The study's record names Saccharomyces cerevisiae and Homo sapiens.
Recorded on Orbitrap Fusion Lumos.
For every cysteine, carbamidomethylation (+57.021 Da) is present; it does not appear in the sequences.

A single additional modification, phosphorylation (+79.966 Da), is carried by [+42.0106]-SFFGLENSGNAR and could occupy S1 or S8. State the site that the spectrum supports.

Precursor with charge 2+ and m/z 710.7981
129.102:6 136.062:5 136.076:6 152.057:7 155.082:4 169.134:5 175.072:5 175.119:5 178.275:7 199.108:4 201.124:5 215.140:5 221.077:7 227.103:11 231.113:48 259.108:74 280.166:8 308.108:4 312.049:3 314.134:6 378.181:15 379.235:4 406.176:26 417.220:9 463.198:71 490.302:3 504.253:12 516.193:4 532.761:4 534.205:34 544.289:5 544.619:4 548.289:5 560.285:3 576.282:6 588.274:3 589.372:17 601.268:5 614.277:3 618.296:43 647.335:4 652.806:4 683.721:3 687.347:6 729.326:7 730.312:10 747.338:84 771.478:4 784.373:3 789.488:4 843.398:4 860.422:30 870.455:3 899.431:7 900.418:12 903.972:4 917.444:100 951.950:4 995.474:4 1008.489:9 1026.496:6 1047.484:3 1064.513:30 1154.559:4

The modified site is S1, giving [+42.0106]-S[+79.9663]FFGLENSGNAR. Ion evidence (y6 at 618.296, y7 at 747.338 and y9 at 917.444) fits S1, not S8.

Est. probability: 0.99
Marked peaks: {"175.119": "y1", "259.108": "b2-H3PO4", "406.176": "b3-H3PO4", "417.220": "y4", "463.198": "b4-H3PO4", "504.253": "y5", "532.761": "y10++", "576.282": "b5-H3PO4", "601.268": "y6-NH3", "618.296": "y6", "729.326": "y7-H2O", "730.312": "y7-NH3", "747.338": "y7", "843.398": "y8-NH3", "860.422": "y8", "899.431": "y9-H2O", "900.418": "y9-NH3", "917.444": "y9", "1047.484": "y10-NH3", "1064.513": "y10"}